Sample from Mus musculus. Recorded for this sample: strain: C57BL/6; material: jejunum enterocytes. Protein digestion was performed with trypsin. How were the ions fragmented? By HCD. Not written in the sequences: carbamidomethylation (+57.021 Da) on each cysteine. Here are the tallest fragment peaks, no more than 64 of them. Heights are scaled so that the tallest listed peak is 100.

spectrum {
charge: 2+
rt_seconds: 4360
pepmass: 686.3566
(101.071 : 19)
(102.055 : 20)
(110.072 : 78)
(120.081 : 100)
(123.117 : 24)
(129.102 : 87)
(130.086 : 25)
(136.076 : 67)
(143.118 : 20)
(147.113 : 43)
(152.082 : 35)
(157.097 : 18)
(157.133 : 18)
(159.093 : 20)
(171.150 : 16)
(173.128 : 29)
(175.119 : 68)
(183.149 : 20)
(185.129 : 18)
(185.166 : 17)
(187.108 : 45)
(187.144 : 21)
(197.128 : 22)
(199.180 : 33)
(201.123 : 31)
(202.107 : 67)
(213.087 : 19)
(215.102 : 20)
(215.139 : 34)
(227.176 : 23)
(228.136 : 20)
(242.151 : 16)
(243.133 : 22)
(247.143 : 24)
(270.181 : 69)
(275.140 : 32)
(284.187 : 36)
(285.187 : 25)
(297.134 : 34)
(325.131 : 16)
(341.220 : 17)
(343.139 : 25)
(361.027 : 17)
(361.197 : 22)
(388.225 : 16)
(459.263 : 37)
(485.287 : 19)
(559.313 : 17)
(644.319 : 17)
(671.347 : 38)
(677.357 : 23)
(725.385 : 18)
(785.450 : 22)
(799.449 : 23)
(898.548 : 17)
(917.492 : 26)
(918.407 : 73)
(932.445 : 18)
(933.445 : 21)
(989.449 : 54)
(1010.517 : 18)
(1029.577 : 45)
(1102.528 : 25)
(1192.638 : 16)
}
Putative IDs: {"[+42.0106]-HYMITLEVPAR": "45%"}
Identified fragments: imm. E = 102.055 | imm. H = 110.072 | imm. Y = 136.076 | a1 = 152.082 | y1 = 175.119 | b2-18 = 325.131 | b2 = 343.139 | int. MITL = 459.263 | parent-18^2 = 677.357 | y7 = 785.450 | y9 = 1029.577 | y10 = 1192.638